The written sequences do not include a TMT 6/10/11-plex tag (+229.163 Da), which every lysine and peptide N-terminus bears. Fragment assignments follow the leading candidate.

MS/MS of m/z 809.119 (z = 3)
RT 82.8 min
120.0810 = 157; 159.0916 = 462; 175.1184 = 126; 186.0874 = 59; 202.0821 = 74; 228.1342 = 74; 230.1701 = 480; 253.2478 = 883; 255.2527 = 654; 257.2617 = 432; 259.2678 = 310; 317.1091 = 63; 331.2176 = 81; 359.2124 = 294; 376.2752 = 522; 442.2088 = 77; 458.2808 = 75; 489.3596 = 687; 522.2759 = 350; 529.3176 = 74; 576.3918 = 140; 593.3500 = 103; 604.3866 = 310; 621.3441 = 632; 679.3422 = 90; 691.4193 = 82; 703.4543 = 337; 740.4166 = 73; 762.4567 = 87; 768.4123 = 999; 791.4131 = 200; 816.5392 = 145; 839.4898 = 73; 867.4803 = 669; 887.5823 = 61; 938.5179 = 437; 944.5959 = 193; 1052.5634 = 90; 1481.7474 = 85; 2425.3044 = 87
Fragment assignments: [(376.2752, "y1 +K"), (489.3596, "y2 +L"), (604.3866, "y3 +D"), (703.4543, "y4 +V"), (816.5392, "y5 +I"), (887.5823, "y6 +A"), (944.5959, "y7 +G"), (359.2124, "b1 +E"), (522.2759, "b2 +Y"), (621.3441, "b3 +V"), (768.4123, "b4 +F"), (867.4803, "b5 +V"), (938.5179, "b6 +A"), (1052.5634, "b7 +N"), (1481.7474, "b11"), (331.2176, "a1"), (593.3500, "a3"), (740.4166, "a4"), (839.4898, "a5"), (186.0874, "internal AN"), (202.0821, "internal NS"), (228.1342, "internal NL"), (317.1091, "internal NSD"), (120.0810, "F immonium"), (230.1701, "tag ion")]
Match: EYVFVANSDNLGAIVDLK (prob. 70%); alternatively EYVFVANSDNLGALVDLK (prob. 30%)
Leucine and isoleucine cannot be told apart here.

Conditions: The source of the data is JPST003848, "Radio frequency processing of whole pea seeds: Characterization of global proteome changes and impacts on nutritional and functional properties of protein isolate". Source species: Lathyrus oleraceus subsp. oleraceus. Sample details: material: seed protein isolate. The digest was prepared with trypsin. Acquired on Q Exactive.